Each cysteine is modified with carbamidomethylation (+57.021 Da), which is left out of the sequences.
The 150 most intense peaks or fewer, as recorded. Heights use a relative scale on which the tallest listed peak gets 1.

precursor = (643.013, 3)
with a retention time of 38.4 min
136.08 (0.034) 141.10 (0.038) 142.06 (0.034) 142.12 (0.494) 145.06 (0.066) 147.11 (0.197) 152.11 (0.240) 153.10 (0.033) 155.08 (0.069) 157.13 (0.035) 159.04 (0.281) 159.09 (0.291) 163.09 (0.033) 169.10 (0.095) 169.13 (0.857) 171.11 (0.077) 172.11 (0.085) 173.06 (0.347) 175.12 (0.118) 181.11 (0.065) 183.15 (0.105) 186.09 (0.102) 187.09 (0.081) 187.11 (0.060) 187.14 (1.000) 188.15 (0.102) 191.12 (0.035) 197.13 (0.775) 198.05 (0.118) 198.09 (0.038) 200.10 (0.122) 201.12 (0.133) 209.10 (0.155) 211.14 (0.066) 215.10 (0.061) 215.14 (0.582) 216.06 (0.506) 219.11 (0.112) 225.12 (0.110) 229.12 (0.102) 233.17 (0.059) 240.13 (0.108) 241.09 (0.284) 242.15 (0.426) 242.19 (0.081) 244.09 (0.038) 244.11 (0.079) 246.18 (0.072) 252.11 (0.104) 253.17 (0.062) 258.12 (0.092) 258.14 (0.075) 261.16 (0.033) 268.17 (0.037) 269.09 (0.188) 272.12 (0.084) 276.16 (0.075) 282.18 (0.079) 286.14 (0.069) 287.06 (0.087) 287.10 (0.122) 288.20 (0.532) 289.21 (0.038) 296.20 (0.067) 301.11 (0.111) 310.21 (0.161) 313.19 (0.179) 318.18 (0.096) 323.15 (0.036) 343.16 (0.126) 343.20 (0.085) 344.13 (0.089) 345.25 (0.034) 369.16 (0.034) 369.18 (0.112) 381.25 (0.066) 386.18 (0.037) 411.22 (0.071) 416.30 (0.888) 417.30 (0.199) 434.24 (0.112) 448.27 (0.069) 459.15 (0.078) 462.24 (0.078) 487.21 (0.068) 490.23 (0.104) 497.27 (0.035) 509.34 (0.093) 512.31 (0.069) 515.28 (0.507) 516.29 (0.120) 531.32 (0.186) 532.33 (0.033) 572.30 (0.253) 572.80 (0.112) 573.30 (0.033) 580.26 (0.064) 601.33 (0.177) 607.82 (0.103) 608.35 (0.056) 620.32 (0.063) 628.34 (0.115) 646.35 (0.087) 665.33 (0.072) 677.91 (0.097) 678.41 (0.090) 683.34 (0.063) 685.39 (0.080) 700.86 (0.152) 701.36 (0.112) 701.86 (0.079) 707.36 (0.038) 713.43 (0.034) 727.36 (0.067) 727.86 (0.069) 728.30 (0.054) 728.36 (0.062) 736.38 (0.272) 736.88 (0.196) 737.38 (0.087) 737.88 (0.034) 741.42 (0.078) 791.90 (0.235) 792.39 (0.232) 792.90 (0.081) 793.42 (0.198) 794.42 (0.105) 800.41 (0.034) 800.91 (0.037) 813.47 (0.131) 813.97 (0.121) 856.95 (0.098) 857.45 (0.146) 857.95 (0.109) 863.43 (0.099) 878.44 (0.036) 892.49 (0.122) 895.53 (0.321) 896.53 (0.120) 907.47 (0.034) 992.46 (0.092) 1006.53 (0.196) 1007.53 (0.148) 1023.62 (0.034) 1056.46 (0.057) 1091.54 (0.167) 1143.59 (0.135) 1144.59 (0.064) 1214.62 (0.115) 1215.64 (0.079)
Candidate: LTLQAWAHNVFDDLRK (0.99)
Calculated mass: 1926.0112 Da; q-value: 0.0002; Taxon: Vibrio anguillarum; Observed mass: 1926.017 Da
Annotated peaks: {"187.14": "a2", "416.30": "y3", "197.13": "b2-H2O", "215.14": "b2", "159.09": "Imm-W", "736.38": "y12^2", "572.30": "y9^2", "791.90": "y13-NH3^2", "792.39": "y13-NH3^2 M+1", "417.30": "y3 M+1", "793.42": "y6", "147.11": "y1", "1006.53": "y8", "736.88": "y12^2 M+1", "531.32": "y4", "313.19": "internal LQA", "310.21": "b3-H2O", "700.86": "y11^2", "1007.53": "y8 M+1", "857.45": "y14^2 M+1", "1143.59": "y9", "892.49": "y7", "628.34": "y5-H2O", "1214.62": "y10", "701.36": "y11^2 M+1", "572.80": "y9^2 M+1", "857.95": "y14^2 M+2", "794.42": "y6 M+1", "607.82": "y10^2", "188.15": "a2 M+1", "856.95": "y14^2", "646.35": "y5", "737.38": "y12^2 M+2", "343.20": "internal TLQ", "792.90": "y13-NH3^2 M+2", "701.86": "y11^2 M+2", "1215.64": "y10 M+1", "1144.59": "y9 M+1", "800.91": "y13^2 M+1", "386.18": "internal QAW", "323.15": "internal AHN", "800.41": "y13^2", "737.88": "y12^2 M+3", "907.47": "y15^2", "532.33": "y4 M+1", "573.30": "y9^2 M+2"}

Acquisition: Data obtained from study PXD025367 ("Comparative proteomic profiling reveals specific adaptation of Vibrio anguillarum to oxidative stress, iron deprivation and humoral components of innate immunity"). Biological source: Vibrio anguillarum. The digestion used trypsin. Acquisition: HCD on Q Exactive.